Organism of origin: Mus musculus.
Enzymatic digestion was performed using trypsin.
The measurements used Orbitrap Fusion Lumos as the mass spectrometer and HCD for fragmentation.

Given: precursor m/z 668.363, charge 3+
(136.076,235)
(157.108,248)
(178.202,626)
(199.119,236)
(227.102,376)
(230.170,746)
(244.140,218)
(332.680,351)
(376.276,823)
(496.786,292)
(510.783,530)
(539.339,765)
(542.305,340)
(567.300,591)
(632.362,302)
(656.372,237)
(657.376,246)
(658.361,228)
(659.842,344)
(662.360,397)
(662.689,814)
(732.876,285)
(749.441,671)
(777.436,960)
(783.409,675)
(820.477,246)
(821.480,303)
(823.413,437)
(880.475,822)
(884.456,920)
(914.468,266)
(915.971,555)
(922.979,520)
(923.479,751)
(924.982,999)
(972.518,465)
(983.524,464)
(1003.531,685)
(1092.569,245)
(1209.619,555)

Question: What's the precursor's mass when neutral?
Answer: The calculation (m/z − 1.00728) × 3 returns 2002.067 Da.

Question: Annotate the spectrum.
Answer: 376.276: y1 | 539.339: y2 | 783.409: y4 | 884.456: y5 | 983.524: y6 | 1209.619: y8 | 880.475: y13(2+) | 244.140: b2 | 510.783: b9(2+) | 732.876: b13(2+) | 567.300: b5-NH3 | 332.680: b6-NH3(2+) | 777.436: b7-NH3 | 1003.531: b9-NH3 | 659.842: b12-NH3(2+) | 662.360: parent-H2O(3+) | 662.689: parent-NH3(3+) | 227.102: PE internal | 136.076: immonium Y | 230.170: tag ion

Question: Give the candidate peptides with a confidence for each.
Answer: RSPSRPLPEVTDEYK(+229.16), probability 99%

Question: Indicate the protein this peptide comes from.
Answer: Lupus La protein homolog (Ssb, P32067), residues 91 to 105.